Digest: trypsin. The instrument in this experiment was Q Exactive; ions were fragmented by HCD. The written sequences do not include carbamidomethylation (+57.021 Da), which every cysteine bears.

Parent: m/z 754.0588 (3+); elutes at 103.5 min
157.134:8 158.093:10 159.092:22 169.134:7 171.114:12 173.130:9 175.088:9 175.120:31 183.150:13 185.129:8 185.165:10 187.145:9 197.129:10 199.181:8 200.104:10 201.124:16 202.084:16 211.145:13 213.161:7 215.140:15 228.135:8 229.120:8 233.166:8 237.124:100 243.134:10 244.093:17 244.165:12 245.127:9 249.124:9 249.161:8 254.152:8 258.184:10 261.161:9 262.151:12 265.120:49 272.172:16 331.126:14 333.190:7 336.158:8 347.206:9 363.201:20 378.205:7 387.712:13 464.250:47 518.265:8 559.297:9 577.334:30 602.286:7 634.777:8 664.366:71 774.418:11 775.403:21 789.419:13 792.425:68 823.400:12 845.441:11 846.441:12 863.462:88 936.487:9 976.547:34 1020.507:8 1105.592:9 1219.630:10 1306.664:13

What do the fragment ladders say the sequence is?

Precursor neutral mass is 2259.155 Da (m/z 754.0588, charge state 3+).

We read the y series from the C-terminus, starting from water plus a proton (19.018):
y1 175.120: +156.102 = R
y2 262.151: +87.031 = S
y3 363.201: +101.050 = T
y4 464.250: +101.049 = T
y5 577.334: +113.084 = L/I
y6 664.366: +87.032 = S
y7 792.425: +128.059 = Q
y8 863.462: +71.037 = A
y9 976.547: +113.085 = L/I
y10 1105.592: +129.045 = E
y11 1219.630: +114.038 = N
y12 1306.664: +87.034 = S
Mass difference, last y ion to MH+: 953.50 = an unread stretch

b ladder (N-terminus first), start = proton (1.007):
b2 265.120: +264.113 = a gap (could be T + Y, in either order)
b3 378.205: +113.085 = L/I

b 378.205 plus y 1306.664 differs from the neutral mass plus two protons by 576.30 = an unread stretch

Combined: [gap 264.113]L[gap 576.30]SNELAQSLTTSR. These steps give only the mass of each gap. L is written for L/I.

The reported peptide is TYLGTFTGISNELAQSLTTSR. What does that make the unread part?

TY weighs 264.111, for the gap of 264.113.
GTFTGI weighs 576.291, for the gap of 576.30.
Calculated mass 2259.138 Da; observed 2259.155 Da.

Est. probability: 99%
What each peak is:
  157.134 int. LA-CO
  158.093 y1-NH3
  171.114 int. LG
  173.130 int. IS-CO
  175.120 y1
  185.129 int. LA
  187.145 int. LT-CO
  197.129 int. LT-H2O
  200.104 int. AQ
  201.124 int. IS
  202.084 int. SN
  215.140 int. LT
  237.124 a2
  243.134 int. EL
  244.093 int. NE
  245.127 y2-NH3
  249.124 int. TF
  262.151 y2
  265.120 b2
  331.126 int. SNE
  363.201 y3
  378.205 b3
  387.712 y7-H2O^2
  464.250 y4
  518.265 b5-H2O
  577.334 y5
  664.366 y6
  774.418 y7-H2O
  775.403 y7-NH3
  789.419 y15^2
  792.425 y7
  823.400 b8-H2O
  846.441 y8-NH3
  863.462 y8
  936.487 b9-H2O
  976.547 y9
  1105.592 y10
  1219.630 y11
  1306.664 y12